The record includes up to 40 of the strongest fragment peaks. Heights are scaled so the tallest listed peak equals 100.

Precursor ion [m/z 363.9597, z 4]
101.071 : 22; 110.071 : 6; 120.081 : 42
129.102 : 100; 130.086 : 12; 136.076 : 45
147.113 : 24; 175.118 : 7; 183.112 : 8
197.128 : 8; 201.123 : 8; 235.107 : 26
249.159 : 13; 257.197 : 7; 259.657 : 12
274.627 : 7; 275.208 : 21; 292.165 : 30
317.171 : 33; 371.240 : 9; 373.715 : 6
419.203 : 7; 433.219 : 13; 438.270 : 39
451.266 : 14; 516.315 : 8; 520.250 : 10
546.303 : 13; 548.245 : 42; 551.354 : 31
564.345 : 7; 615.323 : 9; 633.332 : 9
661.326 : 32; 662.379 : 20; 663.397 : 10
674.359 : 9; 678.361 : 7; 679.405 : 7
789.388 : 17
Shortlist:
1. LDFREIQIYKK, near certain
Calculated monoisotopic mass: 1451.8136 Da
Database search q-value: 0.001
From protein: Apolipoprotein B-100 (APOB, P04114)
Location: 3763-3773
Order not shown by the fragments: L1-E5, I6-Q7
Assigned peaks: imm(Q) at 101.071, imm(F) at 120.081, y1-H2O+ at 129.102, y1-NH3+ at 130.086, imm(Y) at 136.076, y1+ at 147.113, a2+ at 201.123, y2-H2O+ at 257.197, y2+ at 275.208, internal-DFR at 419.203, internal-FRE at 433.219, y3+ at 438.270, internal-FREI at 546.303, internal-DFRE at 548.245, y4+ at 551.354, a5+ at 633.332, b5+ at 661.326

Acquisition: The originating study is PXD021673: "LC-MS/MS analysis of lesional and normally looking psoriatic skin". Derived from Homo sapiens. Proteins were subjected to digestion with trypsin. Fragment spectra were generated by HCD and measured on Q Exactive.